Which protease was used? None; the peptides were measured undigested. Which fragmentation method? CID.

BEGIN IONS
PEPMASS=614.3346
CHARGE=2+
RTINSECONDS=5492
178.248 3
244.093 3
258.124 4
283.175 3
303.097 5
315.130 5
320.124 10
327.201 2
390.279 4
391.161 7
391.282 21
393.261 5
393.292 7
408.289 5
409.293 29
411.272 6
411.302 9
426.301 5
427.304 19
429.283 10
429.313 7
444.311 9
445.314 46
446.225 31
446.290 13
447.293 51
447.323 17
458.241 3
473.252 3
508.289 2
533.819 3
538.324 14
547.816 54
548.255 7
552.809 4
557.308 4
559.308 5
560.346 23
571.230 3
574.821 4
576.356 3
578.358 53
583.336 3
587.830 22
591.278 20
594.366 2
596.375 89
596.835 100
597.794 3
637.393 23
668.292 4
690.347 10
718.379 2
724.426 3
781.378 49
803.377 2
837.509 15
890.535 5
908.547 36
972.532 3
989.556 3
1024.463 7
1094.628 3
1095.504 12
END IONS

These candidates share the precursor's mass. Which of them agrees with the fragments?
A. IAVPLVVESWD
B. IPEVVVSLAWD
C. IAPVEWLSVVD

B, peptide IPEVVVSLAWD. The counts of b and y ions that match are 3 for A, 10 for B and 2 for C.

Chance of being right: 99%
Matched peaks: b9+ (908.547), b6+ (637.393), y5+ (591.278), b8+ (837.509), b5+ (538.324), y6+ (690.347), y2+ (320.124), y3+ (391.161), b9-H2O+ (890.535), b10+ (1094.628), b7+ (724.426)
Looks chimeric with: YLFDEIDQAL (2+, m/z 613.80): y4+ (446.225), y5+ (559.308), b5+ (668.292), b6+ (781.378), y7+ (803.377), b8+ (1024.463), b9+ (1095.504)